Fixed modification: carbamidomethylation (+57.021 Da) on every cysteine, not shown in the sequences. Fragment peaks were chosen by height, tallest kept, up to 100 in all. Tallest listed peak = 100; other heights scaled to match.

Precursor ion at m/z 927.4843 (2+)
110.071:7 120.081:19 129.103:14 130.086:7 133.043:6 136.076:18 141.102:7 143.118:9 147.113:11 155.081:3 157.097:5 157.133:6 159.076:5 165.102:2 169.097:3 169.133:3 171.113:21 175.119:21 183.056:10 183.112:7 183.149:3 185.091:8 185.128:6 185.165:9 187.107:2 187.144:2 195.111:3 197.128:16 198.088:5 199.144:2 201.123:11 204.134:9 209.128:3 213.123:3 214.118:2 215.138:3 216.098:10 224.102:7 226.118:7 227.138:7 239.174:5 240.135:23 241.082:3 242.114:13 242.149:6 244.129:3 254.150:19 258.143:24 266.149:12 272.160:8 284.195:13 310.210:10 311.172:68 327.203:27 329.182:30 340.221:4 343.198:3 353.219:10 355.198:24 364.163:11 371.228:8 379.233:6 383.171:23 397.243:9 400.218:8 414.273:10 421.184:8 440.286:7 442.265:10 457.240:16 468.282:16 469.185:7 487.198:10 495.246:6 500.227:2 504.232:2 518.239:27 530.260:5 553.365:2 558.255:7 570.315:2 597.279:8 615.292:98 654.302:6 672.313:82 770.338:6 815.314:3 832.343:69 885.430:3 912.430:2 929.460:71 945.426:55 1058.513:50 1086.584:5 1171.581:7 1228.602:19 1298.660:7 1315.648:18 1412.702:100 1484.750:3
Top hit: LGLSAPSGILLCGPPGCGK
Confidence in the match: 99%
Alternative assignments: none in contention
Mods: only the fixed ones
Error: +0.1 ppm
Intensity explained: 61%
Species: Spodoptera frugiperda
Observed mass: 1852.954 Da
Residues the ladder does not order: L1-G2, S7-I9
Ion assignments:
129.103 y1-H2O
130.086 y1-NH3
133.043 immonium C(cam)
141.102 int(AP-CO)
143.118 a2
147.113 y1
155.081 int(GP)
157.097 int(PS-CO)
159.076 int(SA)
169.097 int(AP)
171.113 b2
183.112 int(LS-H2O)
185.091 int(PS)
187.107 y2-NH3
195.111 int(PP)
201.123 int(LS)
204.134 y2
224.102 int(PSG-H2O)
240.135 int(GLS-H2O)
242.114 int(PSG)
254.150 int(LSA-H2O)
258.143 int(GLS)
272.160 int(LSA)
284.195 b3
329.182 int(GLSA)
353.219 b4-H2O
355.198 int(PSGI)
364.163 y3
371.228 b4
414.273 a5
421.184 y4
442.265 b5
468.282 int(PSGIL)
469.185 int(PPGCG)
518.239 y5
615.292 y6
672.313 y7
815.314 y8-NH3
832.343 y8
945.426 y9
1058.513 y10
1315.648 y13
1412.702 y14

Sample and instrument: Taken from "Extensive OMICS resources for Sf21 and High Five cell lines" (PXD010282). The study covers Spodoptera frugiperda and Trichoplusia ni. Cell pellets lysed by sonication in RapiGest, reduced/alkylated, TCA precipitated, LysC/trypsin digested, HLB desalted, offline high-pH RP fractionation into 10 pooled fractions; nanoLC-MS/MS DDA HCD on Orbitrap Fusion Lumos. The sample: strain: Sf21; material: cells; extract: tryptic peptides, high pH reversed-phase prefractionated; method: MaxQuant Andromeda peak list, HCD FTMS. Protein digestion was performed with trypsin. The peak lists were processed by MaxQuant, which moves fragments of known charge to their 1+ m/z.